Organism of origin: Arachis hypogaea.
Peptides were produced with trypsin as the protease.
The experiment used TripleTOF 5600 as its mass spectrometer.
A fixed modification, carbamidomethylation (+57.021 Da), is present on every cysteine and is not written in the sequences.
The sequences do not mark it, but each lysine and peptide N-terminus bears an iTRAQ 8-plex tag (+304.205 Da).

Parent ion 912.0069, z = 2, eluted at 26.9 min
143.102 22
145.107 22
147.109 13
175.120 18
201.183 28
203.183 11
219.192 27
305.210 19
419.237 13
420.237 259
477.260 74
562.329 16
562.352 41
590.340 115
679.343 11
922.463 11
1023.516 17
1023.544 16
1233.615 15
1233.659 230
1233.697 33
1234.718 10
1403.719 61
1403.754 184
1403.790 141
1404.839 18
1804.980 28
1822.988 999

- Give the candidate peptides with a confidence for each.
  N(+0.98)GIPLTTAAAANFTR
Chance of being right: 0.99

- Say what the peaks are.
  175.120: y1; 305.210: cleaved tag; 420.237: b1; 477.260: b2; 562.352: a3; 590.340: b3; 679.343: y6; 922.463: y9; 1023.516: y10; 1233.659: y12; 1403.754: y14; 1822.988: precursor